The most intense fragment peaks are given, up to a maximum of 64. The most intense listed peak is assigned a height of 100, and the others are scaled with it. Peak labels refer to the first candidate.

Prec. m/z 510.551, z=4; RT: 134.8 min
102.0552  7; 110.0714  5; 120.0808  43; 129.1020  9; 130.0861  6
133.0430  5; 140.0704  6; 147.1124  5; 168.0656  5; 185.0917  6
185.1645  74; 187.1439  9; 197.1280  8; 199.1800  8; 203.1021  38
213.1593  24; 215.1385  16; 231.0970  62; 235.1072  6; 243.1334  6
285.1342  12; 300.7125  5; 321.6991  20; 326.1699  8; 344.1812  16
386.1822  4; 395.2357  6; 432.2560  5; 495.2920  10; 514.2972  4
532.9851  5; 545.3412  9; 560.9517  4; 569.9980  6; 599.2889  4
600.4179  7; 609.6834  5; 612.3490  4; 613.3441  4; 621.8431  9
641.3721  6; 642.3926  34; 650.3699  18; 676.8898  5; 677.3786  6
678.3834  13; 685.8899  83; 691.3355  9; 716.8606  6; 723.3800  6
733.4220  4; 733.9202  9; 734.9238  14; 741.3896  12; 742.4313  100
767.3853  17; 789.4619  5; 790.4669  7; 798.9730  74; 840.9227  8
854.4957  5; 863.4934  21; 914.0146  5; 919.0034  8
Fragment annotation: 742.4313 y13(2+) | 685.8899 y12(2+) | 185.1645 a2 | 798.9730 y14(2+) | 231.0970 internal TE | 203.1021 internal TE-CO | 213.1593 b2 | 863.4934 y15(2+) | 650.3699 y11(2+) | 215.1385 internal LT | 344.1812 internal LTE | 495.2920 y13(3+) | 733.9202 y13-NH3(2+) | 129.1020 y1-H2O | 187.1439 internal LT-CO | 326.1699 internal LTE-H2O | 197.1280 internal LT-H2O | 102.0552 imm. E | 790.4669 y14-NH3(2+) | 600.4179 y5 | 641.3721 y11-H2O(2+) | 677.3786 y12-NH3(2+) | 130.0861 y1-NH3 | 243.1334 internal EI | 532.9851 y14(3+) | 300.7125 y5(2+) | 147.1124 y1 | 914.0146 y16(2+) | 854.4957 y15-H2O(2+) | 609.6834 y16(3+) | 676.8898 y12-H2O(2+) | 733.4220 y13-H2O(2+)
Best candidate: VLTEIIASRTPEELRAIK
Certainty: high, 90%
Also possible: nothing close
Chemical formula: C90H159N25O28
Theoretical neutral mass: 2038.1786 Da
Bonds covered: 8 of 17
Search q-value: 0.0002
Source protein: Annexin A5 (ANXA5, P08758)
Observed mass: 2038.175 Da

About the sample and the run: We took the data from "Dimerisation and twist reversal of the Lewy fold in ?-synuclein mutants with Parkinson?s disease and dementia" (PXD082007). The sample material stems from Homo sapiens. The sample: material: brain; extract: sarkosyl-insoluble fraction; method: label-free LC-MS/MS, Q Exactive Plus. Proteolysis: trypsin. Fragment ions were generated by HCD.